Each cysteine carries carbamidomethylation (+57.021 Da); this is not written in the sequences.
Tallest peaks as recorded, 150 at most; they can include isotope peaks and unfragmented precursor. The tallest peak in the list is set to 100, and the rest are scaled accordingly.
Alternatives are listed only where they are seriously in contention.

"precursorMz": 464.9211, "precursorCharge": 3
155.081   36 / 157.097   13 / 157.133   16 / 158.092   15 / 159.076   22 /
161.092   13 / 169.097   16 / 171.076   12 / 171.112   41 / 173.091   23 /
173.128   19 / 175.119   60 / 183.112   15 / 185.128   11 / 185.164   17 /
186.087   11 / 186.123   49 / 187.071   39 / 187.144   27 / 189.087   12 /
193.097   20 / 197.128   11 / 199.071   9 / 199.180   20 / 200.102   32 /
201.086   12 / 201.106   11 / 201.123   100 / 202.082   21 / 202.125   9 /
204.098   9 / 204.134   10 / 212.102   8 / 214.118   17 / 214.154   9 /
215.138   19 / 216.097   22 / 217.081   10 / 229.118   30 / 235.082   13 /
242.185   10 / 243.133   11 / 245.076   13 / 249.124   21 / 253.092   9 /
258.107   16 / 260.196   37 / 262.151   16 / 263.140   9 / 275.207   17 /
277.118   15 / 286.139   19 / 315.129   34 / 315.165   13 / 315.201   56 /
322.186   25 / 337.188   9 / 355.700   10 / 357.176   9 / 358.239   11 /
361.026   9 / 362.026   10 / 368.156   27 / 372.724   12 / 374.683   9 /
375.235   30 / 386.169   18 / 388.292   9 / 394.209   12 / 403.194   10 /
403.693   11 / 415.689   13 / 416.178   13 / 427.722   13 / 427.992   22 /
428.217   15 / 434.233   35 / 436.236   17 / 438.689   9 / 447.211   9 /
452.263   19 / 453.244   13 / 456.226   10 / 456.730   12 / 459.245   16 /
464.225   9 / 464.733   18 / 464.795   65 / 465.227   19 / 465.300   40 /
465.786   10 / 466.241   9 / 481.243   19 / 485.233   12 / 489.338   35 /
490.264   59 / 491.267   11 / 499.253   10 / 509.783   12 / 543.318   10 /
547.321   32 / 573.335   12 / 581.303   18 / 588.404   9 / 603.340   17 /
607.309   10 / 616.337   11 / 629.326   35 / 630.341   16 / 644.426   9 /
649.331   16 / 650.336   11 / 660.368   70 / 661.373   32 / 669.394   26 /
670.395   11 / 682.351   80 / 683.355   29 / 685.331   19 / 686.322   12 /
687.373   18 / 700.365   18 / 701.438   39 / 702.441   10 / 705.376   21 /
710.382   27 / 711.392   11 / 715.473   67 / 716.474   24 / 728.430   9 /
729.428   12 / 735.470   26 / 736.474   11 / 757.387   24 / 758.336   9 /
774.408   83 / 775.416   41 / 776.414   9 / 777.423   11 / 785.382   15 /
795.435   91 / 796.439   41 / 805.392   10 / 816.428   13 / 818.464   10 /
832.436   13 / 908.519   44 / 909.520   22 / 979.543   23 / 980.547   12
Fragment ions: 171.112 -> b2+ | 201.123 -> y2-NH3+ | 202.125 -> y2-NH3+ M+1 | 258.107 -> ADA internal | 286.139 -> b3+ | 315.129 -> DAQ internal | 315.201 -> y3+ | 357.176 -> b4+ | 368.156 -> TEH internal | 386.169 -> ADAQ internal | 452.263 -> y4+ | 459.245 -> precursor-NH3+++ | 481.243 -> ITEH internal | 485.233 -> b5+ | 509.783 -> y9-H2O++ | 581.303 -> y5+ | 682.351 -> y6+ | 683.355 -> y6+ M+1 | 777.423 -> y7-H2O+ | 795.435 -> y7+ | 796.439 -> y7+ M+1 | 908.519 -> y8+ | 909.520 -> y8+ M+1
Best match: VADAQIITEHPAK (0.99)
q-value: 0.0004; Neutral mass: 1391.741 Da

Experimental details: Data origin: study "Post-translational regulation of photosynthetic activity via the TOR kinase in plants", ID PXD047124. organism=Nicotiana benthamiana. Sample conditions: material: leaf; treatment: biotin labelling; time: 2 h; extract: streptavidin enrichment of biotinylated proteins. The protein sample was treated with trypsin for digestion. Mass spectrometer Q Exactive, fragmentation HCD.